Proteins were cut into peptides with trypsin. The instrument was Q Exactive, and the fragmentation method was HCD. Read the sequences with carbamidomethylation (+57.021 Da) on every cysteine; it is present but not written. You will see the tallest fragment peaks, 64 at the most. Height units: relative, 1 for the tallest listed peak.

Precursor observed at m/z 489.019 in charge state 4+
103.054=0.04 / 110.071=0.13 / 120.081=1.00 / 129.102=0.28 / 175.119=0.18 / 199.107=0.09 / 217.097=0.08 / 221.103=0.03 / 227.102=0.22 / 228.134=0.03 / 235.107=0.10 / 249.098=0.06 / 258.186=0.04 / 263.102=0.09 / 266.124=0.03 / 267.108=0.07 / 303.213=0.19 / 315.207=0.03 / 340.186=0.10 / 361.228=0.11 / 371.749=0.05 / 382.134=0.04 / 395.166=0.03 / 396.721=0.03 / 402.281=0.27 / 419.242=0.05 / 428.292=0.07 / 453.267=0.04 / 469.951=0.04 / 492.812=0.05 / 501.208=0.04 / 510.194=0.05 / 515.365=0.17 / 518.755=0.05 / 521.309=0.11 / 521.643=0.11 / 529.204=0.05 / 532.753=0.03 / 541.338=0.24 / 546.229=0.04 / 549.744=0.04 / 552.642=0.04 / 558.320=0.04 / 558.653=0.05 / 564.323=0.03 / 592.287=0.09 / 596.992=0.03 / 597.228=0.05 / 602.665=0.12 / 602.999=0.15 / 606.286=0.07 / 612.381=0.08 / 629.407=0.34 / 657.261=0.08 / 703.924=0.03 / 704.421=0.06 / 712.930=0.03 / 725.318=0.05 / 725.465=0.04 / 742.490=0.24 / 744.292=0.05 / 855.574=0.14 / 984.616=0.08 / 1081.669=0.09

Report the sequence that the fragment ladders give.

Given a precursor m/z of 489.019 and a charge of 4+, the neutral mass equals 1952.047 Da.

We read the y series from the C-terminus, starting from water plus a proton (19.018):
y1 175.119: +156.101 = R
y2 303.213: +128.094 = K
y3 402.281: +99.068 = V
y4 515.365: +113.084 = L/I
y5 629.407: +114.042 = N
y6 742.490: +113.083 = L/I
y7 855.574: +113.084 = L/I
y8 984.616: +129.042 = E
y9 1081.669: +97.053 = P
Last y -> MH+ (whole peptide): 871.39 = a gap, not read here

The b ladder begins at 1.007 (a proton) and is read from the N-terminus:
b2 263.102: +262.095 = maybe D + F, or M + M; order not shown
b4 529.204: +266.102 = maybe E + H; order not shown
b5 657.261: +128.057 = Q
b6 744.292: +87.031 = S

Joining the ladders at b 744.292 and y 1081.669: 128.10 = K

That gives [262.095 Da][266.102 Da]QSKPELLNLVKR; these steps do not settle the rest. L stands for leucine or isoleucine, which have the same mass.

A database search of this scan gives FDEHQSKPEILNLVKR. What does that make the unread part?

FD accounts for the 262.095 gap (calc. 262.095).
EH accounts for the 266.102 gap (calc. 266.102).
Whole peptide: calculated 1952.048 Da, measured 1952.047.

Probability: 0.99
Identified fragments: 110.07 = imm H, 120.08 = imm F, 175.12 = y1, 199.11 = int. PE-CO, 227.10 = int. PE, 228.13 = int. LN, 235.11 = a2, 249.10 = int. EH-H2O, 258.19 = y4++, 263.10 = b2, 266.12 = int. HQ, 267.11 = int. EH, 303.21 = y2, 315.21 = y5++, 340.19 = int. PEI, 361.23 = y9+++, 371.75 = y6++, 382.13 = int. DEH, 395.17 = int. EHQ, 402.28 = y3, 428.29 = y7++, 453.27 = int. PEIL, 492.81 = y8++, 501.21 = a4, 510.19 = int. DEHQ, 515.37 = y4, 521.31 = y13+++, 521.64 = y13+++ M+1, 529.20 = b4, 541.34 = y9++, 549.74 = b9++, 564.32 = y14+++, 602.67 = y15+++, 603.00 = y15+++ M+1, 606.29 = b10++, 612.38 = y5-NH3, 629.41 = y5, 657.26 = b5, 703.92 = y12-H2O++, 704.42 = y12-NH3++, 712.93 = y12++, 725.47 = y6-NH3, 742.49 = y6, 744.29 = b6, 855.57 = y7, 984.62 = y8, 1081.67 = y9